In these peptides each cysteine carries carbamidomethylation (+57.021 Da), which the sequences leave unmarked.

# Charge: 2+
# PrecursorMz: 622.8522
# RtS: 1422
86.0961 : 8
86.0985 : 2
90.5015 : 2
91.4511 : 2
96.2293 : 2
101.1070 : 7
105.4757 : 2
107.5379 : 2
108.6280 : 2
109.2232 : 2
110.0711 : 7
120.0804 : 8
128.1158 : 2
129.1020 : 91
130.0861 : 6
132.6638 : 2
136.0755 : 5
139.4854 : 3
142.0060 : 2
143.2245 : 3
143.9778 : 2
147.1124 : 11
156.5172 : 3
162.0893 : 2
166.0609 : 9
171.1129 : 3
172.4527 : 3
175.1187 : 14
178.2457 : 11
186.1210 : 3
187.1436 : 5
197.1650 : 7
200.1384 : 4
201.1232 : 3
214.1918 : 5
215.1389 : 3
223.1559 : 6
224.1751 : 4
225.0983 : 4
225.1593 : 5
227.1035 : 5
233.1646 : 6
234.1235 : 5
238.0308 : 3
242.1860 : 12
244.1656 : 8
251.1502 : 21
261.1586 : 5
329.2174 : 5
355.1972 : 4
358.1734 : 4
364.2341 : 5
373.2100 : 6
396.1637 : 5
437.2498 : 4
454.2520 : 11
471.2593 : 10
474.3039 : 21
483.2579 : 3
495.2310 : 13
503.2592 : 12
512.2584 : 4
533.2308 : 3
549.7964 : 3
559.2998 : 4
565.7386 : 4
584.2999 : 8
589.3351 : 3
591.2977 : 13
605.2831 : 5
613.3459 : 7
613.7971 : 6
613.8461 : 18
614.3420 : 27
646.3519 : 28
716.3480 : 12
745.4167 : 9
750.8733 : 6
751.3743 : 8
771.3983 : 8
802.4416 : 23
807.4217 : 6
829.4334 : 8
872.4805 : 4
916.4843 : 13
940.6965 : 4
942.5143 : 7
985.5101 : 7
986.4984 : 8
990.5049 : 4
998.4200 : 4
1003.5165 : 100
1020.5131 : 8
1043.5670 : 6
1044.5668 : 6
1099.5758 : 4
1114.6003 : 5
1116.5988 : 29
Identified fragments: 86.0961 = Imm-L/I; 101.1070 = a1; 175.1187 = y1; 201.1232 = internal-LS; 214.1918 = a2; 224.1751 = b2-H2O; 225.1593 = b2-NH3; 242.1860 = b2; 329.2174 = b3; 358.1734 = internal-SNGV; 373.2100 = y7 2+; 474.3039 = y4; 483.2579 = b5-NH3; 549.7964 = y11-H2O 2+; 589.3351 = y5; 613.8461 = parent-H2O 2+; 614.3420 = parent-NH3 2+; 646.3519 = y6; 745.4167 = y7; 771.3983 = b8; 802.4416 = y8; 916.4843 = y9; 985.5101 = y10-H2O; 1003.5165 = y10; 1099.5758 = y11-NH3; 1116.5988 = y11
What it could be: {"KLSNGVGDVTVR": 0.99}
Modified residues: none
Elemental formula: C52H93N17O18
Theoretical neutral mass: 1243.6884 Da
Precursor error: +1.1 ppm
Share of listed intensity explained: 43%
Measured neutral mass: 1243.690 Da
Order taken from the database: V9-V11

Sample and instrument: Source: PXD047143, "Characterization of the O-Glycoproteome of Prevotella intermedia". Source species: Prevotella intermedia ATCC 25611 = DSM 20706. Recorded for this sample: strain: ATCC 25611. Protease used: trypsin. Recorded on Orbitrap Fusion Lumos.